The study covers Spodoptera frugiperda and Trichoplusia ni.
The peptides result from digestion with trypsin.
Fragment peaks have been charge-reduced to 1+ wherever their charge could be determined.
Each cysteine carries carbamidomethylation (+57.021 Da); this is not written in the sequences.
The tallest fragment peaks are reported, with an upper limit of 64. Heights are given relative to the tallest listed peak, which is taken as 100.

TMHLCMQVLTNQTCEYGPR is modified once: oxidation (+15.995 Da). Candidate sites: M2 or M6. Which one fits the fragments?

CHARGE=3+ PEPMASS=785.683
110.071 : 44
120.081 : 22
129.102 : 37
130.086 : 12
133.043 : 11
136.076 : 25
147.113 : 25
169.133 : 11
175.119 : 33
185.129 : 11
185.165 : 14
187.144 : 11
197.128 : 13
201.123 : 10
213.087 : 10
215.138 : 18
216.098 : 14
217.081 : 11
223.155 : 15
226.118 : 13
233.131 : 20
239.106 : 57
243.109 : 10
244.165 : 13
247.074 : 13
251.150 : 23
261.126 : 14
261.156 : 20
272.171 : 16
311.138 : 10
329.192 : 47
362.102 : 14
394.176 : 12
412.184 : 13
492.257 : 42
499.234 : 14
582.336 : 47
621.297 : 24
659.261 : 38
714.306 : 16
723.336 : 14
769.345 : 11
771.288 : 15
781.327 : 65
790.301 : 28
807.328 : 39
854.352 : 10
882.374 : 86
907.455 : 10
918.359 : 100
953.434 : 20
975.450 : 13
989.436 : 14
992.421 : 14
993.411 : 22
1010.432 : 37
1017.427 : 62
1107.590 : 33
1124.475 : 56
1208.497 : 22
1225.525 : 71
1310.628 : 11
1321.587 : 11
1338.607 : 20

The answer is M2, corresponding to TM[+15.9949]HLCMQVLTNQTCEYGPR. The ion evidence from b4 at 499.234 and b5 at 659.261 matches a modified M2 and not a modification on M6.

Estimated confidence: high
Fragment matches: Imm-H 110.071, Imm-C(cam) 133.043, Imm-Y 136.076, y1 175.119, internal LT-CO 187.144, internal LT-H2O 197.128, internal LT 215.138, internal TN 216.098, internal HL-CO 223.155, internal NQ 243.109, internal HL 251.150, y2 272.171, y3 329.192, y4 492.257, b4 499.234, y5 621.297, b5 659.261, y6 781.327, b6 790.301, y7 882.374, b7 918.359, b8-CH4SO 953.434, a8 989.436, y8-H2O 992.421, y8-NH3 993.411, y8 1010.432, b8 1017.427, y9 1124.475, y10-NH3 1208.497, y10 1225.525, y11-NH3 1321.587, y11 1338.607